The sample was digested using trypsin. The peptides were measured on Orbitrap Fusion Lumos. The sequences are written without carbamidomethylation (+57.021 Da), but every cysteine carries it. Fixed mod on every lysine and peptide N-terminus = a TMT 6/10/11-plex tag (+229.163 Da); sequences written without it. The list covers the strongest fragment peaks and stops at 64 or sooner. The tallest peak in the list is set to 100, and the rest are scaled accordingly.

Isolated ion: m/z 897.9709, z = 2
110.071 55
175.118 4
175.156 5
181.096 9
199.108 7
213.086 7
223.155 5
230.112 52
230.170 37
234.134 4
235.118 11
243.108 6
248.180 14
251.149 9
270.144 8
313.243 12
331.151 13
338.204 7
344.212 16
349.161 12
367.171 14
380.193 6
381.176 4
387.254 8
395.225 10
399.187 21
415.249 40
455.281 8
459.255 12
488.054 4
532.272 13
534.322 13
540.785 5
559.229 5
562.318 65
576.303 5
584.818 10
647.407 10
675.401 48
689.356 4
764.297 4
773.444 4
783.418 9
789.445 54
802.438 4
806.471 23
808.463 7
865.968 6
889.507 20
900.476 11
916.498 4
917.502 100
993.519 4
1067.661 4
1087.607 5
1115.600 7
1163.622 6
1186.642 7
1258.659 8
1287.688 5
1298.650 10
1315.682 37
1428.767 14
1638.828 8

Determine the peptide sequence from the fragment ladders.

Precursor neutral mass is 1793.927 Da (m/z 897.9709, charge state 2+).

b ladder from the N-terminus, baseline proton = 1.007:
b1 344.212: +343.205 = N with the terminal +229.16
b2 415.249: +71.037 = A
b3 562.318: +147.069 = F
b4 675.401: +113.083 = L/I
b5 789.445: +114.044 = N
b6 917.502: +128.057 = Q
b8 1115.600: +198.098 = a gap (could be P + T, in either order)
b9 1186.642: +71.042 = A
b10 1315.682: +129.040 = E
b11 1428.767: +113.085 = L/I
Delta (MH+ - H2O - last b): 348.16 = a stretch of undetermined residues

From these steps alone: NAFLNQ[198.098 Da]AEL[348.16 Da]. L = Leu or Ile.

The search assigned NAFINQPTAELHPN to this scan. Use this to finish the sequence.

Gap 198.098 -> PT (198.100)
Gap 348.16 -> HPN (348.155)
Whole peptide: calculated 1793.926 Da, measured 1793.927.

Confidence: 99%
Peak labels:
- 110.071: immonium H
- 181.096: int(PT-H2O)
- 199.108: int(PT)
- 213.086: y2-NH3
- 223.155: int(LH-CO)
- 230.112: y2
- 230.170: tag ion
- 235.118: int(HP)
- 243.108: int(NQ)
- 251.149: int(LH)
- 270.144: int(PTA)
- 344.212: b1
- 349.161: y3-H2O
- 367.171: y3
- 380.193: int(ELH)
- 387.254: a2
- 399.187: int(PTAE)
- 415.249: b2
- 534.322: a3
- 562.318: b3
- 647.407: a4
- 675.401: b4
- 783.418: b12++
- 789.445: b5
- 889.507: a6
- 900.476: b6-NH3
- 917.502: b6
- 1087.607: a8
- 1115.600: b8
- 1186.642: b9
- 1287.688: a10
- 1298.650: b10-NH3
- 1315.682: b10
- 1428.767: b11